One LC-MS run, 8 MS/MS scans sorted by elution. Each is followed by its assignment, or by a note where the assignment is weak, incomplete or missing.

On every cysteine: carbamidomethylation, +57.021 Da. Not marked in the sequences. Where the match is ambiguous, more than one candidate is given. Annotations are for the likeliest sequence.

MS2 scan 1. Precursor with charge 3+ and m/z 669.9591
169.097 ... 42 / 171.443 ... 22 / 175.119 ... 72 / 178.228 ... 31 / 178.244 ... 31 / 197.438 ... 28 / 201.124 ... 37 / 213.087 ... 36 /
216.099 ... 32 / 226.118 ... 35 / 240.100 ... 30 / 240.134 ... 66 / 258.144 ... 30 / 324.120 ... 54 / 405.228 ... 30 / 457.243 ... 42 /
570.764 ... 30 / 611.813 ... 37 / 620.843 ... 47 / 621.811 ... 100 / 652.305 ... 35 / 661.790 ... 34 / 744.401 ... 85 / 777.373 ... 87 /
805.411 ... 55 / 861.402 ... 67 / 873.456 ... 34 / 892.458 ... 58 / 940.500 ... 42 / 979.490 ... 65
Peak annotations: {"y1 +R": 175.119, "y3 +MV": 405.228, "y7": 805.411, "y8 +S": 892.458, "y9 +S": 979.490, "y11++ +DK": 611.813, "y14++ +DDT": 777.373, "y16-H3PO4++": 861.402}
Ranking:
- STS[Phospho]VDDTDKSSSEAIMVR 0.60
- S[Phospho]TSVDDTDKSSSEAIMVR 0.20
- ST[Phospho]SVDDTDKSSSEAIMVR 0.10
Protein match: Cordon-bleu protein-like 1 (Cobll1, Q3UMF0); Protein's organism: Mus musculus; Measured neutral mass: 2006.855 Da

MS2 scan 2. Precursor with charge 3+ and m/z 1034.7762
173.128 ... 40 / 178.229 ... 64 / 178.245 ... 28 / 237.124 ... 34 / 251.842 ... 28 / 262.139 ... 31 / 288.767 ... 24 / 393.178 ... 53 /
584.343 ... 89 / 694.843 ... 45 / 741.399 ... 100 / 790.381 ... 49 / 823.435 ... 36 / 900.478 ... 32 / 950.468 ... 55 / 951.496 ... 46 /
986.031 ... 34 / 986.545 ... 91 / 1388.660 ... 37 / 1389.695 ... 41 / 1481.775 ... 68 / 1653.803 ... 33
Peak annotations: {"y2 +DK": 262.139, "y5 +PPK": 584.343, "y9": 900.478, "y13++": 694.843}
Ranking:
- GGSLGCQTETDPDTQS[Phospho]PPYMGATSPPKDK 0.35
- GGSLGCQTET[Phospho]DPDTQSPPYMGATSPPKDK 0.05
- GGS[Phospho]LGCQTETDPDTQSPPYMGATSPPKDK 0.05
- GGSLGCQT[Phospho]ETDPDTQSPPYMGATSPPKDK 0.05
Measured neutral mass: 3101.307 Da

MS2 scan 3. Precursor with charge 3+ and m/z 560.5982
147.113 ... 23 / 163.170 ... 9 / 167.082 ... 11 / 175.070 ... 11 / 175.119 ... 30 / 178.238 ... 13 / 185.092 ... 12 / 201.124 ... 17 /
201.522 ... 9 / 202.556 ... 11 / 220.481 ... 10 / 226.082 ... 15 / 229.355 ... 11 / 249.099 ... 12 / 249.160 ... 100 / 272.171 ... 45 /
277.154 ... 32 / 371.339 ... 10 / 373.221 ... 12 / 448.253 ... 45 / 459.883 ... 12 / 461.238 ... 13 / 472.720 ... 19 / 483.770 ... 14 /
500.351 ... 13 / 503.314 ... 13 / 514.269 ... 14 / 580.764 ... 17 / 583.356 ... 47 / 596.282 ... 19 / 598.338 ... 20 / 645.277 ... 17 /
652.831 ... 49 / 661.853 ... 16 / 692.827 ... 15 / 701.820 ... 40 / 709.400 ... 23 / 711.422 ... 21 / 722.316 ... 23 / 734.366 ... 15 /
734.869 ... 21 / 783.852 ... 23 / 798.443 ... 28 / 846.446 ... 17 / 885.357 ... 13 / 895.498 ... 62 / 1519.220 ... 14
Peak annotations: {"y1 +K": 147.113, "y5": 598.338, "y6 +L": 711.422, "y7 +S": 798.443, "y8 +P": 895.498, "y8++": 448.253, "y9++ +A": 483.770, "b2 +SS": 175.070}
Ranking:
- SSS[Phospho]MVAAAPSLVNTHK 0.70
- S[Phospho]SSMVAAAPSLVNTHK 0.15
- IYLESEHGS[Phospho]PLTPR via the M+1 peak 0.05
- SS[Phospho]SMVAAAPSLVNTHK 0.05
Protein match: Protein unc-80 homolog (Unc80, Q8BLN6); Protein's organism: Mus musculus; Measured neutral mass: 1678.773 Da

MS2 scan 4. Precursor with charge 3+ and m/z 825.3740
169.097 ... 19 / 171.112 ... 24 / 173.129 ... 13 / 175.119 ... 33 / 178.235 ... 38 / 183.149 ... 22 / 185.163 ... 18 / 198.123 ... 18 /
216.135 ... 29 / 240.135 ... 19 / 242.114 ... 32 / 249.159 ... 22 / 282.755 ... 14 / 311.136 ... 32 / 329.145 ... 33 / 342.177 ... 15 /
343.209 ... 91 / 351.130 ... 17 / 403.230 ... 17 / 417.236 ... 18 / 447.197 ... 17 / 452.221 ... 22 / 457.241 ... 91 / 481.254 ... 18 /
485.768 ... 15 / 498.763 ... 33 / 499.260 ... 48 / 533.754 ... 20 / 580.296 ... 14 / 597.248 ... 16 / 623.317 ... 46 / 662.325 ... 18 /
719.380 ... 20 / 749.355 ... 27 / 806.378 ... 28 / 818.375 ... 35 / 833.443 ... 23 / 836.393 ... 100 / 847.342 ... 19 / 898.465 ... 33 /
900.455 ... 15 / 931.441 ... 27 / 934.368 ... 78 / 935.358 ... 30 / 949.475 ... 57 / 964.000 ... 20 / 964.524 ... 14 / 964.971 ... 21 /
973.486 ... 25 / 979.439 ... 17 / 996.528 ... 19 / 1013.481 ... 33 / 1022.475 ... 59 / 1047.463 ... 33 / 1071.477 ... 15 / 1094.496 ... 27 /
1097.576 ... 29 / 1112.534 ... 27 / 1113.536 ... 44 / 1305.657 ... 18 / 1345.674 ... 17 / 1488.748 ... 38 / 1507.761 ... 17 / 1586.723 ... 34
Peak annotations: {"y1 +R": 175.119, "y3 +PA": 343.209, "y5 +SS[Phospho]": 597.248, "y7 +SY": 847.342, "y8 +S": 934.368, "y9 +I": 1047.463, "b2 +GL": 171.112, "y5-H3PO4": 499.260, "y6-H3PO4": 662.325, "y7-H3PO4": 749.355, "y8-H3PO4": 836.393, "y9-H3PO4": 949.475, "y10-H3PO4": 1112.534, "y14-H2O": 1586.723}
Ranking:
- GLYPGS[Phospho]SKPSPIYISSYSS[Phospho]PAR 0.25
- GLYPGSS[Phospho]KPSPIYISSYSS[Phospho]PAR 0.25
- GLYPGSSKPS[Phospho]PIYISSYSS[Phospho]PAR 0.20
- GLYPGSSKPS[Phospho]PIYISSYS[Phospho]SPAR 0.05
Measured neutral mass: 2473.100 Da

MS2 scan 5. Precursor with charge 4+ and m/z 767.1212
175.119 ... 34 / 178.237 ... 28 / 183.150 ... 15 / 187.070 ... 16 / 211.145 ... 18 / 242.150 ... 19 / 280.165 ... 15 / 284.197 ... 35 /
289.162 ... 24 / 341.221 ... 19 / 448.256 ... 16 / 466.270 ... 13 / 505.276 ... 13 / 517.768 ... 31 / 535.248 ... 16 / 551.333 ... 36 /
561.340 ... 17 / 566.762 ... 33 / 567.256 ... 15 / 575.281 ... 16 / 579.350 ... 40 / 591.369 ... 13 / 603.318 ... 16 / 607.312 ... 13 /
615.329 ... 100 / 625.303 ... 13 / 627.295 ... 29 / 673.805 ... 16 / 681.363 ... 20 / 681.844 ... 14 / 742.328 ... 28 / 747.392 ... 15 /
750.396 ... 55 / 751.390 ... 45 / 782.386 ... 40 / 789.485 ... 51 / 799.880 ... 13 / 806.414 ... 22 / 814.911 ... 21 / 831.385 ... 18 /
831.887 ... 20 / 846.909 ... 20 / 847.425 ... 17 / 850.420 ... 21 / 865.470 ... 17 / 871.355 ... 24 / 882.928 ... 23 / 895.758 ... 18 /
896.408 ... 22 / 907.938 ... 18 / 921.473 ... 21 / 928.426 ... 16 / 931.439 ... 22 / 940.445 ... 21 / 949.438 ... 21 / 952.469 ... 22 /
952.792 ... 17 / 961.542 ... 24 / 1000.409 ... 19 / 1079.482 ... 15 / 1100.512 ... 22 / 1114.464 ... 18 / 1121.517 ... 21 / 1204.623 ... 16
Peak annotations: {"y1 +R": 175.119, "y5": 615.329, "y9++": 566.762, "y11++ +VD": 673.805, "y14++ +SDL": 831.385, "b3 +LGI": 284.197, "b10": 961.542, "b12 +QD": 1204.623, "b26+++": 931.439, "y5-CH4SO": 551.333, "y9-H3PO4++": 517.768, "y10-H3PO4++": 575.281, "y12-H3PO4++": 681.363, "y14-H3PO4++": 782.386, "y15-H3PO4++": 846.909, "y19-H2O++": 1079.482, "int(GIA)": 242.150, "int(GIAV)": 341.221, "y14++ isotope": 831.887}
Ranking:
- LGIAVIHGEAQDAESDLVDGRHS[Phospho]PPM[Oxidation]VR 0.90
Calculated mass: 3064.4437 Da; Backbone bonds with an ion: 9 of 27; Protein match: Phosphoribosyl pyrophosphate synthase-associated protein 2 (Prpsap2, Q8R574); Protein's organism: Mus musculus; Measured neutral mass: 3064.456 Da

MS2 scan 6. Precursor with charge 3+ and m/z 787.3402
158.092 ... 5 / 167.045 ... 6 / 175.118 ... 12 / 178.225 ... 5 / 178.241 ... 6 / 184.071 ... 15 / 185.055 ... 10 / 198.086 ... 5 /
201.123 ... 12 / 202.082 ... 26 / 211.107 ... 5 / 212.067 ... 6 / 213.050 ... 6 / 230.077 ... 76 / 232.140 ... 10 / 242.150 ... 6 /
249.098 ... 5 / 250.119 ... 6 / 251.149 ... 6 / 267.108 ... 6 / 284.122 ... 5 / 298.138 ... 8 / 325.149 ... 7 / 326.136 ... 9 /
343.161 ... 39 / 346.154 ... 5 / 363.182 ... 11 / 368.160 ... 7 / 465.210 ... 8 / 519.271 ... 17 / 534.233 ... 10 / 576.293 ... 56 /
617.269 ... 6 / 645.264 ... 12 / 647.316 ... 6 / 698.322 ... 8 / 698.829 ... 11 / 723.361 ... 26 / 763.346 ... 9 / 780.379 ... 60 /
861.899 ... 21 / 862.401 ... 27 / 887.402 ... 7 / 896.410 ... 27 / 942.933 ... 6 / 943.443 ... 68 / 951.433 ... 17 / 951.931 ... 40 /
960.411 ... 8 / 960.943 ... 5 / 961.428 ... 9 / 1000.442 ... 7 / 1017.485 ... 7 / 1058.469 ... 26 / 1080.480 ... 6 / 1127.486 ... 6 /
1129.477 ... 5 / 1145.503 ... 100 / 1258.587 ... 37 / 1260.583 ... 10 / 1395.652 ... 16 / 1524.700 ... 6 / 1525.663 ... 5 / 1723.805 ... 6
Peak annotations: {"y1 +R": 175.118, "y2 +G": 232.140, "y3 +M": 363.182, "y5 +GV": 519.271, "y6 +G": 576.293, "y7 +F": 723.361, "y8 +G": 780.379, "y9 +Y": 943.443, "y10 +D": 1058.469, "y11 +S": 1145.503, "y12 +I": 1258.587, "y13 +H": 1395.652, "y13++": 698.322, "y14 +E": 1524.700, "y16++ +PT": 861.899, "b2 +ND": 230.077, "b3 +L": 343.161, "y1-NH3": 158.092, "y3-NH3": 346.154, "y8-NH3": 763.346, "y11-H2O": 1127.486, "y17-H3PO4++": 896.410, "b2-H2O": 212.067, "b2-NH3": 213.050, "b3-H2O": 325.149, "b3-NH3": 326.136, "a2": 202.082, "int(IS)": 201.123, "int(LQ)": 242.150, "int(EH-H2O)": 249.098, "int(HI)": 251.149, "int(EH)": 267.108, "int(YGF)": 368.160, "int(PTEH)": 465.210, "y13++ isotope": 698.829, "y16++ isotope": 862.401}
Ranking:
- NDLQS[Phospho]PTEHISDYGFGGVMGR 0.99
Calculated mass: 2358.9940 Da; Backbone bonds with an ion: 16 of 20; Protein match: SLIT-ROBO Rho GTPase-activating protein 3 (Srgap3, Q812A2); Protein's organism: Mus musculus; Measured neutral mass: 2358.999 Da

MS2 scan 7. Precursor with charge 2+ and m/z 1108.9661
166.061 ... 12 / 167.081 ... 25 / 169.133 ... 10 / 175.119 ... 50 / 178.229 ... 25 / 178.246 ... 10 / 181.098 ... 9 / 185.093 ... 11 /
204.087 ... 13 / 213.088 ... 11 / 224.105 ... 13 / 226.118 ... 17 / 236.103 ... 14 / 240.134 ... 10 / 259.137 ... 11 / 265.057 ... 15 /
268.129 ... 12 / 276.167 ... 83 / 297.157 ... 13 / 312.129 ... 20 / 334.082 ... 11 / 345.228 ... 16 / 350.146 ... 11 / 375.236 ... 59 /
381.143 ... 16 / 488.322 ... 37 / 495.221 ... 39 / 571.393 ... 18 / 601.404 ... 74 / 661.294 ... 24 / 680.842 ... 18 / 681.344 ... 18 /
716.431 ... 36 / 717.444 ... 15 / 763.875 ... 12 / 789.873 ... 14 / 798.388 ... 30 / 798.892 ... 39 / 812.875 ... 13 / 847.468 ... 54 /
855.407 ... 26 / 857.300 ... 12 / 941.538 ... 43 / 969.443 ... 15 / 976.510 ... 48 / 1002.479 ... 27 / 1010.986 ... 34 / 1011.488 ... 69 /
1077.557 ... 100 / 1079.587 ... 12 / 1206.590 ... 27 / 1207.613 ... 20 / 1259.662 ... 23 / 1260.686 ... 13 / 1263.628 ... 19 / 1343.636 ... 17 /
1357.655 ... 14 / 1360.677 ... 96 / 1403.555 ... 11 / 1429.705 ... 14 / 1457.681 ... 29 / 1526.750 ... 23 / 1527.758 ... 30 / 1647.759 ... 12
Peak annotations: {"y1 +R": 175.119, "y2 +T": 276.167, "y3 +V": 375.236, "y4 +L": 488.322, "y5 +L": 601.404, "y6 +D": 716.431, "y7 +M": 847.468, "y8 +E": 976.510, "y9 +T": 1077.557, "y10 +E": 1206.590, "y11 +G": 1263.628, "y12 +P": 1360.677, "y12++": 680.842, "y14++ +PS[Phospho]": 812.875, "y2-NH3": 259.137, "y12-NH3": 1343.636, "y13-H3PO4": 1429.705, "y14-H3PO4": 1526.750, "y14-H3PO4++": 763.875, "b5-H3PO4": 495.221, "int(S[Phospho]P)": 265.057, "y12++ isotope": 681.344, "y14-H3PO4 isotope": 1527.758}
Ranking:
- [Gln->pyro-Glu]-QSLNS[Phospho]PS[Phospho]PGETEMDLLVTR 0.70
- [Gln->pyro-Glu]-QS[Phospho]LNSPS[Phospho]PGETEMDLLVTR 0.25
Measured neutral mass: 2215.918 Da

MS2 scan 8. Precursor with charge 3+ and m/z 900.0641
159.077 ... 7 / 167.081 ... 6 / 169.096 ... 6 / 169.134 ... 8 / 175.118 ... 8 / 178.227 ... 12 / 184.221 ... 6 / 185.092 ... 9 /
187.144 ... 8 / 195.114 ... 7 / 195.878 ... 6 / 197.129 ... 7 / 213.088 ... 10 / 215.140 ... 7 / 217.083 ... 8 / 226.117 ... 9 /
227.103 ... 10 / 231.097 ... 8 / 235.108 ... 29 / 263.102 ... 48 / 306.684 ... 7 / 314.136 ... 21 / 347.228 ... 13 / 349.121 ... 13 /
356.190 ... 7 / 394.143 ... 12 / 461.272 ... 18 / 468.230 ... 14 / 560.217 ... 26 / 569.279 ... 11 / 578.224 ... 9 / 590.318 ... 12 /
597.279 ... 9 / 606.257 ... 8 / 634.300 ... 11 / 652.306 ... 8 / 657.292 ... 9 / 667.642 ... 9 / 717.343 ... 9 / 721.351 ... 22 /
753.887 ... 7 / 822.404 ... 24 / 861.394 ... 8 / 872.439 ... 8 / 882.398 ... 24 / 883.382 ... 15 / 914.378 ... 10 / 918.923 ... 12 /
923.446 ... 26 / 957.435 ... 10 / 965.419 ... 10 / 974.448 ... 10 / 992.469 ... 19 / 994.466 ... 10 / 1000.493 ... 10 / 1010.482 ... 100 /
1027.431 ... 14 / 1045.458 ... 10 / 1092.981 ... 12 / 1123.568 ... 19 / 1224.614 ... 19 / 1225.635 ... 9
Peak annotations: {"y3 +SLK": 347.228, "y4 +N": 461.272, "y5 +E": 590.318, "y6 +M": 721.351, "y7 +T": 822.404, "y8 +T": 923.446, "y9 +S": 1010.482, "y10 +I": 1123.568, "y11 +T": 1224.614, "b2 +DF": 263.102, "b3 +M": 394.143, "y9-H2O": 992.469, "b5-H3PO4": 578.224, "b9-H3PO4": 1045.458, "a2": 235.108, "int(IT-CO)": 187.144, "int(PP)": 195.114, "int(IT-H2O)": 197.129, "int(TE-H2O)": 213.088, "int(IT)": 215.140, "int(TE)": 231.097, "int(PPCI)": 468.230, "int(PPCIT)": 569.279}
Ranking:
- DFMTT[Phospho]PPCITTETISTTMENSLK 0.75
- DFMT[Phospho]TPPCITTETISTTMENSLK 0.10
- DFMTTPPCIT[Phospho]TETISTTMENSLK 0.10
Protein match: Band 4.1-like protein 1 (Epb41l1, Q9Z2H5); Protein's organism: Mus musculus; Measured neutral mass: 2697.170 Da

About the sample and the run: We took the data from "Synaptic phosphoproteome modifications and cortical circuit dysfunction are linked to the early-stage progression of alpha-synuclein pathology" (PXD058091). Sample: Mus musculus. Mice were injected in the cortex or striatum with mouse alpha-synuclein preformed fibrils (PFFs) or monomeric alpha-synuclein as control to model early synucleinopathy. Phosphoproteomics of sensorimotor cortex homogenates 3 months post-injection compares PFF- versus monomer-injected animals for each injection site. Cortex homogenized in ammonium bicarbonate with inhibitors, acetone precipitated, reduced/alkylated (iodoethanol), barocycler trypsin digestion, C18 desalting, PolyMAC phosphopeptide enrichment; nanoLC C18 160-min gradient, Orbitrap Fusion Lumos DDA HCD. Conditions of this sample: strain: C57; material: sensorimotor cortex homogenate; treatment: alpha-synuclein preformed fibrils; time: 3 months post-injection; extract: phosphopeptide enrichment (PolyMAC). Digest: trypsin. Instrument = Orbitrap Fusion Lumos; fragmentation = HCD.